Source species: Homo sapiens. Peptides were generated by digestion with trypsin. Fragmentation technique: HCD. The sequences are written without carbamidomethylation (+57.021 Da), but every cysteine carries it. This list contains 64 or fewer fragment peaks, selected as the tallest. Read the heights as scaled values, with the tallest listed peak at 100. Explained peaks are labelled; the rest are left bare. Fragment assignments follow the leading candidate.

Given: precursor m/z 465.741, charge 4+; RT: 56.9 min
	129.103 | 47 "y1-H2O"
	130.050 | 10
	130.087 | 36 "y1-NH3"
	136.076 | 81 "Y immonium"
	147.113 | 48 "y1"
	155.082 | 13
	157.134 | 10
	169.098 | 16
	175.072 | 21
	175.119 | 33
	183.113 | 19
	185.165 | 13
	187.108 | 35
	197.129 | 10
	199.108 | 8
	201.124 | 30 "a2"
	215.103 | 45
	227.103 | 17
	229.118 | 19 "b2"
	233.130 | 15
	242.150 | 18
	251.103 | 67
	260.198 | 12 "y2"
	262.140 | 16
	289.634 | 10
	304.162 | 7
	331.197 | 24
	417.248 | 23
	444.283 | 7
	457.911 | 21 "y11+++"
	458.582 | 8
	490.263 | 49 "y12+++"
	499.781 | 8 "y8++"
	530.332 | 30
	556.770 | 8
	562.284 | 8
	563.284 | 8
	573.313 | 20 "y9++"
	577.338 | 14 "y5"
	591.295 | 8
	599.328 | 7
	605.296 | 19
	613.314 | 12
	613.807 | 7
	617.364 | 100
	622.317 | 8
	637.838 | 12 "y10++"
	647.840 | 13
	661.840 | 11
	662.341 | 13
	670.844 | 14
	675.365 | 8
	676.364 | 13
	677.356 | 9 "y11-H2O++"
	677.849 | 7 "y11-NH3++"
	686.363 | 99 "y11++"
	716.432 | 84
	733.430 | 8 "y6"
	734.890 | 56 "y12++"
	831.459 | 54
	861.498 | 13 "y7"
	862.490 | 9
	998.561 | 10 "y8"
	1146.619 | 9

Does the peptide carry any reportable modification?
Nope.

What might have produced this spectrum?
IDYPPEFHQRPGYLK (confidence 99%)

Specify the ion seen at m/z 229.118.
Assignment for m/z 229.118: b2, i.e. the first 2 residues (ID), charge 1+.

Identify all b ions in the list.
b2.

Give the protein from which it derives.
YTH domain-containing protein 1 (YTHDC1, Q96MU7), residues 551 to 565.

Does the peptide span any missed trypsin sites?
No.